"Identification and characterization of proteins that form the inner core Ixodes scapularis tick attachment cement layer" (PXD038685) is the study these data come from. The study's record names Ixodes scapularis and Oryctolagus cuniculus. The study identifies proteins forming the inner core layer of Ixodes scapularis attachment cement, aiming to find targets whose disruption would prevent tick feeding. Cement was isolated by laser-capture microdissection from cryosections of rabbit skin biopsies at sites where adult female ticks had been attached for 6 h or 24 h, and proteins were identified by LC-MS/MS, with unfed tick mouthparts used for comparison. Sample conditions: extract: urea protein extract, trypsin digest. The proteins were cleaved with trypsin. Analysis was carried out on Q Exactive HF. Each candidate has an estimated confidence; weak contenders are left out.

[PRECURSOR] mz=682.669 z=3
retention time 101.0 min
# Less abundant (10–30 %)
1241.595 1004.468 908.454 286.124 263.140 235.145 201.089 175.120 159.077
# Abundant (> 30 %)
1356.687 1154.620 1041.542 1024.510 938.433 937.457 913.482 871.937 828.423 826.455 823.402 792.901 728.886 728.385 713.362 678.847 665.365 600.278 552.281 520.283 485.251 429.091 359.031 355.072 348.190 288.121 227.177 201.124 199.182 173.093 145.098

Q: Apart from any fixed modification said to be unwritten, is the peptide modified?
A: Modifications to report: none.

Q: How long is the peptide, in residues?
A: Its length is 19 residues.

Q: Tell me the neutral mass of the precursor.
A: Neutral mass: 2044.985 Da; formula: (m/z − 1.00728) × 3.

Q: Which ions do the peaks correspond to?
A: y3 = 348.190; y4 = 485.251; y5 = 600.278; y6 = 713.362; y7 = 826.455; y8 = 913.482; y9 = 1041.542; y10 = 1154.620; y12 = 1356.687; y12++ = 678.847; y13++ = 728.385; y14++ = 792.901; y15++ = 828.423; y16++ = 871.937; y17++ = 937.457; b2 = 173.093; y9-NH3 = 1024.510; b3-H2O = 286.124; a2 = 145.098; internal SA = 159.077; internal LL-CO = 199.182; internal AE = 201.089; internal SL = 201.124; internal LL = 227.177; internal SAE = 288.121; y13++ isotope = 728.886

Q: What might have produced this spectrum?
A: ATMSAEVSDLQSLLDHSNK
Match confidence: almost certain
Lower-ranked matches: none

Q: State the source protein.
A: Putative myosin class i heavy chain (A0A4D5S0C3, Ixodes scapularis), residues 1217 to 1235.